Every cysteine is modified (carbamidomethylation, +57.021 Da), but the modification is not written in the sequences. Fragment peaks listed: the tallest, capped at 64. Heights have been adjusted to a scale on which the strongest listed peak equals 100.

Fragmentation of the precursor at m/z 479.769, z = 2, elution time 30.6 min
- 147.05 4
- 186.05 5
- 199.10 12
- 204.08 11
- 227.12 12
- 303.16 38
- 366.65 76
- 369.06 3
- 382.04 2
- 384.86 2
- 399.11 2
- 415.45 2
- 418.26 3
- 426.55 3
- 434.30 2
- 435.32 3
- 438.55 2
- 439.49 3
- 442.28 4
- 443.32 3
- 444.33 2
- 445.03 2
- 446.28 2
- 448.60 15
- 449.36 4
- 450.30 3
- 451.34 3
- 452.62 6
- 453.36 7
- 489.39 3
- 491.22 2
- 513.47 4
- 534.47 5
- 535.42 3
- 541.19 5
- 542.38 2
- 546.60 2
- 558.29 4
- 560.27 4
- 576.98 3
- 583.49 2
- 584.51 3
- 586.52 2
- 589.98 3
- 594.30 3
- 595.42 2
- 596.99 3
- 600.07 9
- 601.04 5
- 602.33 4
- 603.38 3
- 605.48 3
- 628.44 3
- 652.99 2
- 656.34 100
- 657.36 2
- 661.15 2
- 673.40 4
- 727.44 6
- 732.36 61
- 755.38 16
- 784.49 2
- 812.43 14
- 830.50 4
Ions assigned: 656.34 b(6), 303.16 y(3), 755.38 b(7), 812.43 b(8), 227.12 b(4)-NH3 2+ or b(4)-H2O 2+, 204.08 y(2), 186.05 y(2)-H2O, 541.19 b(5), 560.27 y(6), 442.28 a(4), 673.40 y(7), 147.05 y(1), 418.26 y(4), 657.36 b(6) M+1, 399.11 b(3)
Proposed peptides:
  [Formyl]-TRLAADVGK, probability 0.85
Modifications: formylation on the N-terminus
Theoretical neutral mass: 957.5243 Da
Bonds covered: 6 of 8
Precursor neutral mass: 957.523 Da
Order not shown by the fragments: T1-R2

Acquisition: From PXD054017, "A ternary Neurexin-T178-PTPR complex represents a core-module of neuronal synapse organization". The study covers Mus musculus and Rattus norvegicus. The sample: material: brain membrane fraction; treatment: affinity purification with anti-RTN4R; method: Orbitrap Elite, CID top10. The peptides result from digestion with trypsin. Fragment m/z values are accurate only to about 0.5.